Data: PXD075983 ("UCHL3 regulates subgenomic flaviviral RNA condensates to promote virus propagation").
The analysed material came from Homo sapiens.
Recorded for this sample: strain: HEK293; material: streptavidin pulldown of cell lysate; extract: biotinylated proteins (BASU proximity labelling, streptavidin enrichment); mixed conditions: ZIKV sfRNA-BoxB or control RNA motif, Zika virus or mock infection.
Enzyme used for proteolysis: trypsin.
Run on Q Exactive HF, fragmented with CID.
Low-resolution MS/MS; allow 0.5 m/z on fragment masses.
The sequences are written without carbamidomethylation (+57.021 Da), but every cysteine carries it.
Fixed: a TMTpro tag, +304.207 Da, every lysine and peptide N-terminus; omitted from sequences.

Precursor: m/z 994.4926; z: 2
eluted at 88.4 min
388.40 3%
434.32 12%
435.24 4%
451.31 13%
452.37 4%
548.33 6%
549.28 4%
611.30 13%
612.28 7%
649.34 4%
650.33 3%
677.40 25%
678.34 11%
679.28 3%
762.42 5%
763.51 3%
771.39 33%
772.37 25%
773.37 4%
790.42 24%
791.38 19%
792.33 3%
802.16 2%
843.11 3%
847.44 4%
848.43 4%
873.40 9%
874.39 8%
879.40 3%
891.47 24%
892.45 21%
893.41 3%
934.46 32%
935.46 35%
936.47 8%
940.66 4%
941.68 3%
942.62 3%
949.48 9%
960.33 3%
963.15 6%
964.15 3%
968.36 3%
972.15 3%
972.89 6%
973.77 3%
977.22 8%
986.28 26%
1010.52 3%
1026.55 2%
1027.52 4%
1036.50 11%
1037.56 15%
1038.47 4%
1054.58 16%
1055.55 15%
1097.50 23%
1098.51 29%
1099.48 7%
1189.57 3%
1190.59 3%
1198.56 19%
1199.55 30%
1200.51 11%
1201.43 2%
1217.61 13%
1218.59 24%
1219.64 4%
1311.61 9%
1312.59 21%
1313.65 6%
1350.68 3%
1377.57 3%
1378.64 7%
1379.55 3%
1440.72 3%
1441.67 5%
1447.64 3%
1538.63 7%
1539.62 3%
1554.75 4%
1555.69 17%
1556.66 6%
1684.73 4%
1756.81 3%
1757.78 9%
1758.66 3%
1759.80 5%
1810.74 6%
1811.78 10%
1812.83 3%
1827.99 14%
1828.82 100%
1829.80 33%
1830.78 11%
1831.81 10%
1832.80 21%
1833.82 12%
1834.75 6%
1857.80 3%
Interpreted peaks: 434.32 [b1 or y1-NH3], 451.31 [y1], 452.37 [y1+i], 548.33 [b2], 611.30 [y2], 649.34 [a3], 677.40 [b3], 678.34 [b3+i], 762.42 [a4], 771.39 [y3], 790.42 [b4], 873.40 [b5-H2O], 891.47 [b5], 934.46 [y4], 1026.55 [a6], 1036.50 [b6-H2O], 1037.56 [b6-NH3], 1038.47 [b6-NH3+i], 1054.58 [b6], 1097.50 [y5], 1189.57 [a7], 1198.56 [y6], 1199.55 [b7-H2O], 1200.51 [b7-H2O+i], 1217.61 [b7], 1311.61 [y7], 1377.57 [b8], 1440.72 [y8], 1554.75 [y9]
Call: ENELTYYCCK (confidence 99%)
Modified residues: only the fixed ones
Elemental formula: C74[13C]14H136N16[15N]4O27S2
Precursor error: +1.5 ppm
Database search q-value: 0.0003
Taxon: Homo sapiens
Measured neutral mass: 1986.971 Da
Order taken from the database: none